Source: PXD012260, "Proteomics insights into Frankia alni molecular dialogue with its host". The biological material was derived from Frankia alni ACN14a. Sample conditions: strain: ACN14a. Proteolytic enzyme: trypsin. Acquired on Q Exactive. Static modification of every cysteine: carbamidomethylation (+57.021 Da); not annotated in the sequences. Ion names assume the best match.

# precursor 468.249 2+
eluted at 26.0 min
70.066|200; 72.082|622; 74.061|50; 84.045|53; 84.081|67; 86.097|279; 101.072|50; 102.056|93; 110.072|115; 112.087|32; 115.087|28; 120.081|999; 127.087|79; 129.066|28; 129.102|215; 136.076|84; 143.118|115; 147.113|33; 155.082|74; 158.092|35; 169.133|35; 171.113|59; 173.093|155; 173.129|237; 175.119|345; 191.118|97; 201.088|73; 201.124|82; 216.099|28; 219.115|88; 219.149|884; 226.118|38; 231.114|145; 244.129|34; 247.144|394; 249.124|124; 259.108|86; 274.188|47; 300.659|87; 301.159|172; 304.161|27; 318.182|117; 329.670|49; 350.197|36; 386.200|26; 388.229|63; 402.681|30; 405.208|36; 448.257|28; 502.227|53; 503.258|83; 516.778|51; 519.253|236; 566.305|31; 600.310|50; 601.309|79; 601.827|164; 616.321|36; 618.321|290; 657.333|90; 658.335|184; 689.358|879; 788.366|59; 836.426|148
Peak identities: immonium F 120.081; a2 219.149; y6 689.358; immonium V 72.082; b2 247.144; y1 175.119; y5 618.321; y4 519.253; y7 836.426; b3 318.182; int. AV-CO 143.118; int. FA-CO 191.118; immonium E 102.056; int. FA 219.115; y5-H2O++ 300.659; int. AV 171.113; y4-NH3 502.227; immonium E-H2O 84.045; immonium T 74.061; y5-H2O 600.310; y3 405.208; y1-NH3 158.092; immonium R-NH3 112.087; int. NT 216.099; y2 304.161
Leading candidate: VFAVNTER [99%]
Bond coverage: 7 of 7
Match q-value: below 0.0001
Protein match: Glutamate synthase, small subunit, nucleotide-binding, 4Fe-4S protein (gltD, Q0RFY4)
Residues: 360-367
Species: Frankia alni
Neutral mass: 934.483 Da
Residues whose order the peaks leave open: none